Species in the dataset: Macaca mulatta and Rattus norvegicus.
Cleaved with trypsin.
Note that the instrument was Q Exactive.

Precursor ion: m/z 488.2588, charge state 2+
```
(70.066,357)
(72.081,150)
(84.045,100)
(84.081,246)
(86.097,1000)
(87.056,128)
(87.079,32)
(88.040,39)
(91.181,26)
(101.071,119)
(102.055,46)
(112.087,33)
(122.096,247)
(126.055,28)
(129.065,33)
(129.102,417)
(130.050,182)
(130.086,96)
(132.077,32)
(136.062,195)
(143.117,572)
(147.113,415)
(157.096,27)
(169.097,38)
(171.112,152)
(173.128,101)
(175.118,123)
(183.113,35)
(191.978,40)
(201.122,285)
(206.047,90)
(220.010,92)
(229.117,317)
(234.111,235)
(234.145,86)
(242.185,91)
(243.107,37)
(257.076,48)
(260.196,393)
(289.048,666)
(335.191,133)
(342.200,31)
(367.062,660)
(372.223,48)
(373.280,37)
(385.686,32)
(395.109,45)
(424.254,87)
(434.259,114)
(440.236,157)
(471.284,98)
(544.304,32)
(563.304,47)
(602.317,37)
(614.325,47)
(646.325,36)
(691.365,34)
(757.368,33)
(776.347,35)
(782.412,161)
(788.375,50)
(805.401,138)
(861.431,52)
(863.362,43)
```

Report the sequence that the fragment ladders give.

In neutral form, the 2+ precursor at m/z 488.2588 has a mass of 974.503 Da.

y ladder as read from the C-terminus, with water plus a proton (19.018) as the base:
y1 147.113: +128.095 = K
y2 234.145: +87.032 = S
y3 335.191: +101.046 = T
y4 434.259: +99.068 = V
y5 563.304: +129.045 = E
y6 691.365: +128.061 = Q
y7 805.401: +114.036 = N
Subtract the last y ion from the whole peptide (MH+): 170.11 = a gap that fits A + V, or G + L/I (order open)

So far the sequence reads [170.11]NQEVTSK, with masses in place of the unread parts.

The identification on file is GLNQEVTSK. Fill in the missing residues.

The gap of 170.11 is GL, calculated 170.106.
Its calculated mass is 974.503 Da, and the precursor gives 974.503.

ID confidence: confident, 99%
Annotation: [(147.113, "y1"), (234.145, "y2"), (335.191, "y3"), (434.259, "y4"), (563.304, "y5"), (691.365, "y6"), (805.401, "y7"), (171.112, "b2"), (129.102, "y1-H2O"), (130.086, "y1-NH3"), (788.375, "y7-NH3"), (143.117, "a2"), (72.081, "imm V"), (84.045, "imm E-H2O"), (84.081, "imm K-NH3"), (86.097, "imm L/I"), (87.056, "imm N"), (101.071, "imm Q"), (102.055, "imm E")]